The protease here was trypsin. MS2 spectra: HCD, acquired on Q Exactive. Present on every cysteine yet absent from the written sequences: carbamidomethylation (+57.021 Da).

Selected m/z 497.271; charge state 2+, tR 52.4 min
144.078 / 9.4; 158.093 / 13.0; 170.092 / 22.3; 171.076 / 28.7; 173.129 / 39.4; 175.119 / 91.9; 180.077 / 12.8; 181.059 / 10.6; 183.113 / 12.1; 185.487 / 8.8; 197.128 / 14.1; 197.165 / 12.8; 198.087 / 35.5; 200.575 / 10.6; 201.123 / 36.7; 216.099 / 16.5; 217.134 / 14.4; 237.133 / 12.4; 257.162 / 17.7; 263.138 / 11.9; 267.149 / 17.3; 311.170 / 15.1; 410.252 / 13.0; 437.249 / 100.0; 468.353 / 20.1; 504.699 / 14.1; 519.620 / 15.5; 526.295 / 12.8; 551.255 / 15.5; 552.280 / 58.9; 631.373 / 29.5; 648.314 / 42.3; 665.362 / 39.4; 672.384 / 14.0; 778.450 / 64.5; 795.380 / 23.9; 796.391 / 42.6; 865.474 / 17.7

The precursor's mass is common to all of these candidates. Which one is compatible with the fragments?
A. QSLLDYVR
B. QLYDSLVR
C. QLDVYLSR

A
The matched b and y ions number 7 for A, 2 for B and 2 for C.

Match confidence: 99%
Matched peaks:
mz,ion
175.119,y1
437.249,y3
552.280,y4
665.362,y5
778.450,y6
865.474,y7
216.099,b2
158.093,y1-NH3
257.162,y2-NH3
198.087,b2-H2O
311.170,b3-H2O
173.129,int SL-CO
183.113,int SL-H2O
201.123,int SL
263.138,int YV